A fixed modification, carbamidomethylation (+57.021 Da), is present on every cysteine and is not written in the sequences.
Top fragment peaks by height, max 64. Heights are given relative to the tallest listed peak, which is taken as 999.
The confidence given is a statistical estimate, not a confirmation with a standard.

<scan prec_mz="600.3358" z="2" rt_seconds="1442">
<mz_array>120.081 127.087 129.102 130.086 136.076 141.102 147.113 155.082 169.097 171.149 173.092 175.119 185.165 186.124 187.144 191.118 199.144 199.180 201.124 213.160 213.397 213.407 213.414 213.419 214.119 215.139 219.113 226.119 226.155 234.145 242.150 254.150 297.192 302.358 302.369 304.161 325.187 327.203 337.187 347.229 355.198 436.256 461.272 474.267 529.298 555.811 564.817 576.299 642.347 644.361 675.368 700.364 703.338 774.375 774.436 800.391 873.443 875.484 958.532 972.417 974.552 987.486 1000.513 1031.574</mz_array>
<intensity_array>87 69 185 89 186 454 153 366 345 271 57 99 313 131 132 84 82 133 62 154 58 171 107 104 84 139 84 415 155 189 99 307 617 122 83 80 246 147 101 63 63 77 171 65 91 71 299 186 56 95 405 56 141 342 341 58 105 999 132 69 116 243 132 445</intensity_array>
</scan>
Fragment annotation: y1 +K at 147.113 | y2 +S at 234.145 | y3 +L at 347.229 | y4 +N at 461.272 | y5 +D at 576.299 | y6 +V at 675.368 | y7 +V at 774.436 | y8 +T at 875.484 | y9 +V at 974.552 | y10 +G at 1031.574 | y11^2+ +P at 564.817 | b2 +AP at 169.097 | b3 +G at 226.119 | b4 +V at 325.187 | y1-H2O at 129.102 | y1-NH3 at 130.086 | y11-H2O^2+ at 555.811 | a2 at 141.102 | a4 at 297.192 | internal-PG-CO at 127.087 | internal-PG at 155.082 | internal-VV-CO at 171.149 | internal-VV at 199.144 | internal-VT at 201.124 | internal-PGV at 254.150 | internal-PGVT at 355.198
First choice: APGVTVVDNLSK
Match confidence: high, 99%
Chemical formula: C52H90N14O18; Monoisotopic mass: 1198.6558 Da; Precursor error: +1.1 ppm; Cleavages seen: 11 of 11; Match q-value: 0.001; Protein: Aspartate-semialdehyde dehydrogenase (asd, O31219); Position in protein: 269-280

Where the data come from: The specimen is from Legionella pneumophila. The digest was prepared with trypsin. MS instrument: Q Exactive | fragmentation: HCD.